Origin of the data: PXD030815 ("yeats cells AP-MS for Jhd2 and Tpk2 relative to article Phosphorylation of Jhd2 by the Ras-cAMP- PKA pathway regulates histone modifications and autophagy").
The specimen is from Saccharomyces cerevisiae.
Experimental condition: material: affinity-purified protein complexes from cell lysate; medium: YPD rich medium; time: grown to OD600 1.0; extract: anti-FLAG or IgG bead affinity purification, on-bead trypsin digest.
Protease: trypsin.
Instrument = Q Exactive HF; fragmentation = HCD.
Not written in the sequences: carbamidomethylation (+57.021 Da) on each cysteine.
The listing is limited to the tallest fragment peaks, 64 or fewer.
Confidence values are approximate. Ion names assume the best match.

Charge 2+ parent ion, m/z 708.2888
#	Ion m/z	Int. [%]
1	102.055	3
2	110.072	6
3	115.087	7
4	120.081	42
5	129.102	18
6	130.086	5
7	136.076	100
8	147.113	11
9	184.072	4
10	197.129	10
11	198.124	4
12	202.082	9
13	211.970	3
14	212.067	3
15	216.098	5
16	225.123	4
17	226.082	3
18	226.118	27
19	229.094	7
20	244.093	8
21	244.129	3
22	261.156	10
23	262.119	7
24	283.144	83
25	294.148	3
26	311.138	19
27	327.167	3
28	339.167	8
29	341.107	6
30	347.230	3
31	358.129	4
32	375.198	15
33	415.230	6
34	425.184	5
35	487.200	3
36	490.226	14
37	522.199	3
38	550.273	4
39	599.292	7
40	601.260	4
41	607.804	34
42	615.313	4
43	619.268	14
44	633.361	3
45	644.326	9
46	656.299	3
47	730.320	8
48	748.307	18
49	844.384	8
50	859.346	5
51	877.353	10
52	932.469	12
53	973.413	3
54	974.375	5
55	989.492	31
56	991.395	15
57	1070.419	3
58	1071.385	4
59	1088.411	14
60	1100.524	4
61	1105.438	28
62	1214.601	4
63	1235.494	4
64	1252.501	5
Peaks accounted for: 147.113: y1 +K | 261.156: y2 +N | 375.198: y3 +N | 490.226: y4 +D | 619.268: y5 +E | 748.307: y6 +E | 877.353: y7 +E | 991.395: y8 +N | 1105.438: y9 +N | 1252.501: y10 +F | 311.138: b2 +YF | 425.184: b3 +N | 129.102: y1-H2O | 130.086: y1-NH3 | 244.129: y2-NH3 | 601.260: y5-H2O | 859.346: y7-H2O | 974.375: y8-NH3 | 487.200: y8-H2O²⁺ | 1088.411: y9-NH3 | 522.199: b4-NH3 | 283.144: a2 | 216.098: int(NE-CO) | 226.082: int(NE-H2O) | 229.094: int(NN) | 244.093: int(NE) | 262.119: int(FN) | 102.055: immonium E | 120.081: immonium F | 136.076: immonium Y
Shortlist:
- YFNNEEEDNNK - 99%
Modified residues: none | Chemical formula: C59H82N16O25 | Precursor mass error: -0.5 ppm | Bonds covered: 10 of 10 | Protein: FACT complex subunit SPT16 (SPT16, P32558) | Protein positions: 446-456 | Measured neutral mass: 1414.563 Da | Order not fixed by the main ion series: none